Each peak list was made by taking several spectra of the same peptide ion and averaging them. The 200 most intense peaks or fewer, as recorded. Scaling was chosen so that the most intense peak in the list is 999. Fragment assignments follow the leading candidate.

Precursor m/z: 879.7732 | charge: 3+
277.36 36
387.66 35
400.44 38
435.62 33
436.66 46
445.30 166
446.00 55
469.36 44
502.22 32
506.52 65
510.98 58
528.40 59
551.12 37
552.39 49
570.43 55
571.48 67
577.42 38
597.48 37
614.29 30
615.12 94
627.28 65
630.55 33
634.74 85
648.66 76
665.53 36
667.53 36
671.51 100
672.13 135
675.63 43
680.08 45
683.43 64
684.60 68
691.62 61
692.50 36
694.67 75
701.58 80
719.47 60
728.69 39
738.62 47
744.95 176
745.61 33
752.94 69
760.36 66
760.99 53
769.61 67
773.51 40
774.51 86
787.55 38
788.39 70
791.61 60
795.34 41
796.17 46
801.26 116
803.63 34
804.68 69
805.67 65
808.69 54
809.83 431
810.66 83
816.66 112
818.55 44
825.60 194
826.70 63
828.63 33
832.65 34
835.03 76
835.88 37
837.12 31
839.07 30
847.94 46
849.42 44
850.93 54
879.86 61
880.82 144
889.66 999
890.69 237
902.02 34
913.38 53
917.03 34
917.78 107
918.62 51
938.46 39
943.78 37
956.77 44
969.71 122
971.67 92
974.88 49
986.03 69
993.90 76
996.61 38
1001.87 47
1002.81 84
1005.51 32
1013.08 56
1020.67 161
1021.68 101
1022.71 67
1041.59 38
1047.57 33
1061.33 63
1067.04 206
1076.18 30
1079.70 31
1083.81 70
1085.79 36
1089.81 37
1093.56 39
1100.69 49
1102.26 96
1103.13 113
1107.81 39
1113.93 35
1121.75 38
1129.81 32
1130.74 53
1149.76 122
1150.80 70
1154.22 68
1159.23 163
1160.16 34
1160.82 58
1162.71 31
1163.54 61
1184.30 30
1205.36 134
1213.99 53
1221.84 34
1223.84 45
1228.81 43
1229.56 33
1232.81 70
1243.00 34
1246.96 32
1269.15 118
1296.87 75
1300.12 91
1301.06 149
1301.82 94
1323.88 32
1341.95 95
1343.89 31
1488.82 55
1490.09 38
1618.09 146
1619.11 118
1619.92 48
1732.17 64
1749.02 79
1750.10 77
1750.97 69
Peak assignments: 506.52 = y4 | 577.42 = y5 +A | 634.74 = y6 +G | 691.62 = y7 +G | 889.66 = y9 +PT | 445.30 = y9^2+ | 1020.67 = y10 +M | 1149.76 = y11 +E | 1296.87 = y12 +F | 971.67 = b8 | 1100.69 = b9 +E | 1228.81 = b10 +Q | 615.12 = b10^2+ | 1341.95 = b11 +I | 671.51 = b11^2+ | 1488.82 = b12 +F | 744.95 = b12^2+ | 1618.09 = b13 +E | 809.83 = b13^2+ | 1749.02 = b14 +M | 1002.81 = b17^2+ +PTG | 1102.26 = b20^2+ +GAA | 774.51 = y8-18 | 692.50 = y7 isotope | 890.69 = y9 isotope | 1021.68 = y10 isotope | 1150.80 = y11 isotope | 1619.11 = b13 isotope | 1750.10 = b14 isotope
First choice: VITW[Oxidation]N[Deamidated]SPK[Dimethyl]EQIFEMPTGGAAIM[Oxidation]R
How sure: probable
Lower-ranked matches: VITW[Oxidation]NSPK[Dimethyl]EQ[Deamidated]IFEMPTGGAAIM[Oxidation]R - unlikely
Too few site-determining ions to place the modification firmly.
Chemical formula: C117H185N29O36S2
Monoisotopic mass: 2636.2978 Da

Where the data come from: The sample analysed here came from Arabidopsis thaliana. Which fragmentation method? CID. Expect fragment mass errors of up to 0.5 m/z.